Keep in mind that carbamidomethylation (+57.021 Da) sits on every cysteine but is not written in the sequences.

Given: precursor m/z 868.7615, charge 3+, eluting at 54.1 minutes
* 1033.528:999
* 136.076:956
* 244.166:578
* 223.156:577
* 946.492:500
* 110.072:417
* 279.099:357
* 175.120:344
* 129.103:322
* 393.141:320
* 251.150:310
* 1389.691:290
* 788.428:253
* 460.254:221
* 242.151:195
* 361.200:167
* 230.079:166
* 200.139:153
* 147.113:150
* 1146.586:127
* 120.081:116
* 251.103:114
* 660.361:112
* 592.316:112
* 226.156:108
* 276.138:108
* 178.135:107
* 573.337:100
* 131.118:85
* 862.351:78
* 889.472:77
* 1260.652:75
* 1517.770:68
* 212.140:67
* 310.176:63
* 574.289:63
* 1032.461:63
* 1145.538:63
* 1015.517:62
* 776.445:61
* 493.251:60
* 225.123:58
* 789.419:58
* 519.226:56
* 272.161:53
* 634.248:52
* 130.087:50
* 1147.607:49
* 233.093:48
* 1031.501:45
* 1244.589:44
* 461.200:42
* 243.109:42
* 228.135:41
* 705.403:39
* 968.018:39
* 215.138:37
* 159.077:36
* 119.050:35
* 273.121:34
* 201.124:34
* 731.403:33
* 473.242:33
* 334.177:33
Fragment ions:
m/z 136.076: imm. Y
m/z 159.077: TG internal
m/z 175.120: y1
m/z 200.139: NL-28 internal
m/z 201.124: IS internal
m/z 215.138: LT internal
m/z 228.135: NL internal
m/z 230.079: DN internal
m/z 251.103: a2
m/z 272.161: LTG internal
m/z 273.121: y2-17
m/z 276.138: M[Oxidation]K internal
m/z 279.099: b2
m/z 334.177: GLY internal
m/z 393.141: b3
m/z 460.254: y4
m/z 519.226: M[Oxidation]KEN internal
m/z 573.337: y5
m/z 660.361: y6
m/z 731.403: y7
m/z 788.428: y8
m/z 889.472: y9
m/z 946.492: y10
m/z 1015.517: y11-18
m/z 1033.528: y11
m/z 1260.652: y13
m/z 1389.691: y14
m/z 1517.770: y15
Top candidate: YDNLTGLYM[Oxidation]KENISGTGASIGLDR
Estimated confidence: very high, 99%
PTMs: oxidation on M9 | Molecular formula: C111H178N30O40S | Calculated monoisotopic mass: 2603.2537 Da | Precursor error: +3.4 ppm | Intensity explained: 55% | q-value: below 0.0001 | Protein: Histidine--tRNA ligase (hisS, A0AAE6M688) | Residues: 306-329 | Precursor neutral mass: 2603.263 Da | Stretches of unproven order: Y1-D2, L4-M9, N12-I13, G21-D23

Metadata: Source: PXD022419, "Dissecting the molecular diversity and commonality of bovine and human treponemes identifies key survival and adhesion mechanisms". Sample conditions: material: cell pellet. Digestion enzyme: trypsin. Instrument | Q Exactive.